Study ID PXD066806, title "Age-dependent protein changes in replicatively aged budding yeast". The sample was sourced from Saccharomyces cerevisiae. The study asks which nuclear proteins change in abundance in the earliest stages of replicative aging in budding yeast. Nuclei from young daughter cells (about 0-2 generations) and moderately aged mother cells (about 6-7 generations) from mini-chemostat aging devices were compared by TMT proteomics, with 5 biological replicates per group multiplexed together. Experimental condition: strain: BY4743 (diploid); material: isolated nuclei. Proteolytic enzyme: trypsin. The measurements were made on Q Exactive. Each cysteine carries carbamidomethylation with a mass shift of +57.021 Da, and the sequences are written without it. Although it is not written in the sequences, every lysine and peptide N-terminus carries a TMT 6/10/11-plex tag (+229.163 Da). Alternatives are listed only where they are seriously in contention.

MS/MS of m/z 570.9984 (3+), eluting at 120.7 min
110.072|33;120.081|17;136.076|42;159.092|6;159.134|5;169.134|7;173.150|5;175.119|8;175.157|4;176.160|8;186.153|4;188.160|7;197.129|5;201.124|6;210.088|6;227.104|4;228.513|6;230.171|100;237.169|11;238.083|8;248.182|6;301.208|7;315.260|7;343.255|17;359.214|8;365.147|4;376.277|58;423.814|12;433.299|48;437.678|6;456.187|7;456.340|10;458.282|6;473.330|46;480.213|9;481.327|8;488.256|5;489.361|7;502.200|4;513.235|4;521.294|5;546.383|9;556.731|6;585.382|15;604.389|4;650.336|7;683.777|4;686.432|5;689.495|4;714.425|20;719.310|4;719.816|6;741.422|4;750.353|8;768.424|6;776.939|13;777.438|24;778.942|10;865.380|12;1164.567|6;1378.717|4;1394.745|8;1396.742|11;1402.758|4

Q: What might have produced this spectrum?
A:
1. EEFDDKLK	99%

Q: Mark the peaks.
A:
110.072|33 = unknown;120.081|17 = immonium F;136.076|42 = unknown;159.092|6 = unknown;159.134|5 = unknown;169.134|7 = unknown;173.150|5 = unknown;175.119|8 = unknown;175.157|4 = unknown;176.160|8 = unknown;186.153|4 = unknown;188.160|7 = unknown;197.129|5 = unknown;201.124|6 = unknown;210.088|6 = unknown;227.104|4 = unknown;228.513|6 = unknown;230.171|100 = cleaved tag;237.169|11 = unknown;238.083|8 = unknown;248.182|6 = unknown;301.208|7 = unknown;315.260|7 = unknown;343.255|17 = unknown;359.214|8 = b1;365.147|4 = unknown;376.277|58 = y1;423.814|12 = y3++;433.299|48 = unknown;437.678|6 = unknown;456.187|7 = unknown;456.340|10 = unknown;458.282|6 = unknown;473.330|46 = unknown;480.213|9 = unknown;481.327|8 = y4++;488.256|5 = b2;489.361|7 = y2;502.200|4 = unknown;513.235|4 = unknown;521.294|5 = unknown;546.383|9 = unknown;556.731|6 = unknown;585.382|15 = unknown;604.389|4 = unknown;650.336|7 = unknown;683.777|4 = unknown;686.432|5 = unknown;689.495|4 = unknown;714.425|20 = unknown;719.310|4 = unknown;719.816|6 = unknown;741.422|4 = unknown;750.353|8 = b4;768.424|6 = unknown;776.939|13 = unknown;777.438|24 = unknown;778.942|10 = unknown;865.380|12 = b5;1164.567|6 = unknown;1378.717|4 = unknown;1394.745|8 = unknown;1396.742|11 = unknown;1402.758|4 = unknown

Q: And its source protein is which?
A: Heat shock protein SSA1 (SSA1, P10591), residues 585 to 592.

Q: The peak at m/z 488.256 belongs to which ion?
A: The ion b2 gives the peak at m/z 488.256; it corresponds to the first 2 residues (EE), charge 1+.

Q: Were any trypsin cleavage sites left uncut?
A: 1 altogether: after K6.

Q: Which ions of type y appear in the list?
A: y1, y2, y3 and y4.